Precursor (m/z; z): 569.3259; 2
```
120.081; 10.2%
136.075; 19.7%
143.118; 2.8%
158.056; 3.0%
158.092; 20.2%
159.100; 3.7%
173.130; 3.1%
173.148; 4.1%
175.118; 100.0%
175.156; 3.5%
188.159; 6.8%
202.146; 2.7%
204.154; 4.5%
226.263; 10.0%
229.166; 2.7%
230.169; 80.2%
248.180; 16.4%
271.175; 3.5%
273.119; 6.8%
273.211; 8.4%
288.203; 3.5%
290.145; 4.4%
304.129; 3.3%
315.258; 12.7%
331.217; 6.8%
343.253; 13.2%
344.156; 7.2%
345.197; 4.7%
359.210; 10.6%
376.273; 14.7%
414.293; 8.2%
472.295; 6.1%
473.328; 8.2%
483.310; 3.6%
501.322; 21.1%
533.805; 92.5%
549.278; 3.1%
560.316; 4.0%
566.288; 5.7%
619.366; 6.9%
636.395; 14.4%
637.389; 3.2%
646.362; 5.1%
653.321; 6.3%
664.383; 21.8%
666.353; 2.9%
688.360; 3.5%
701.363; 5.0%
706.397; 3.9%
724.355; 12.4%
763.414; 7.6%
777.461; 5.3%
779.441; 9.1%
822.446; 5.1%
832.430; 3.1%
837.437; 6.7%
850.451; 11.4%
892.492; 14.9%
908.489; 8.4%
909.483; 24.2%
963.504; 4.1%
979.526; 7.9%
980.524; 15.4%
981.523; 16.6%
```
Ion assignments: y1 at 175.118, y2 at 288.203, y6 at 666.353, y7 at 779.441, b1 at 359.210, b2 at 472.295, b3 at 619.366, b4 at 706.397, b5 at 763.414, b6 at 850.451, y1-NH3 at 158.092, y2-NH3 at 271.175, b6-H2O at 832.430, a1 at 331.217, precursor-H2O++ at 560.316, Imm-F at 120.081, whole tag at 230.169
Possible identities:
1. (tmt)-EIFSGSLR (0.99)
Monoisotopic mass: 1136.6393 Da | Precursor mass error: -1.8 ppm | Matched intensity: 38% | Backbone bonds with an ion: 7 of 7 | Source protein: Very large A-kinase anchor protein (CRYBG3, Q68DQ2) | Neutral mass: 1136.637 Da | Order taken from the database: none

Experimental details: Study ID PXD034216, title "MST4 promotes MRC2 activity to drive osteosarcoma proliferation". Source species: Homo sapiens. Experimental condition: strain: SaOS-2; material: osteosarcoma cells; tmt mix: MST4 overexpression and empty vector control, three replicates each. Enzymatic digestion was performed using trypsin. Note that the data were acquired on Orbitrap Fusion with HCD fragmentation.